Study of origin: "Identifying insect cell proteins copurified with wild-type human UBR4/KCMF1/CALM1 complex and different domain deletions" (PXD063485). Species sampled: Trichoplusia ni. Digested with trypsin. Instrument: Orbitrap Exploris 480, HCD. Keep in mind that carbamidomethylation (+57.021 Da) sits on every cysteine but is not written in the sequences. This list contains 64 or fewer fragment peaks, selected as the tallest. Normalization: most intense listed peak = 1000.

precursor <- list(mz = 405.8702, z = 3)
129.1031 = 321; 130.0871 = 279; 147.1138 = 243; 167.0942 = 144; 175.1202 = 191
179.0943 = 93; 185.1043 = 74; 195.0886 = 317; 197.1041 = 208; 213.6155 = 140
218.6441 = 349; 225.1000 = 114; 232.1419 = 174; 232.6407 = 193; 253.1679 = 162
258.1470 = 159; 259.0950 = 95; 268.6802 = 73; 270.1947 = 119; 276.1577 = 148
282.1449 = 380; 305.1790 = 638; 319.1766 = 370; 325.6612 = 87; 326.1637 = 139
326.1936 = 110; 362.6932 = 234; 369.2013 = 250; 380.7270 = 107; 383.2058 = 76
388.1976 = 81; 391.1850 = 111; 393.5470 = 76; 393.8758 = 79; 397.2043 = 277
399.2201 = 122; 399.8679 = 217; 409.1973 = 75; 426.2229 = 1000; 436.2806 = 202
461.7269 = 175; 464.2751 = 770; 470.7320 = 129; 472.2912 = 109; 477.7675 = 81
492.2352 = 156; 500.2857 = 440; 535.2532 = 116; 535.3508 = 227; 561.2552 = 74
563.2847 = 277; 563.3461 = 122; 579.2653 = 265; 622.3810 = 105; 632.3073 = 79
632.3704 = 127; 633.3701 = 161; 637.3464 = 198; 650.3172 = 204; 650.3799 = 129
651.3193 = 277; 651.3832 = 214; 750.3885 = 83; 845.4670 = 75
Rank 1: LRTEHSSEEK, 0.99
Mods: none
Backbone bonds with an ion: 6 of 9
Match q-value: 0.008
Protein: FACT complex subunit (LOC113504542, A0A7E5WQQ8)
Location: 470-479
Species: Trichoplusia ni
Observed mass: 1214.589 Da
Order taken from the database: L1-R2, T3-E4, S7-E8
Fragment matches: 147.1138 [y_1], 276.1577 [y_2], 492.2352 [y_4], 579.2653 [y_5], 270.1947 [b_2], 500.2857 [b_4], 637.3464 [b_5], 319.1766 [b_5++], 362.6932 [b_6++], 470.7320 [b_8++], 535.2532 [b_9++], 129.1031 [y_1-H2O], 130.0871 [y_1-NH3], 258.1470 [y_2-H2O], 561.2552 [y_5-H2O], 253.1679 [b_2-NH3], 397.2043 [b_7-H2O++], 461.7269 [b_8-H2O++], 472.2912 [a_4], 399.8679 [precursor-H2O+++]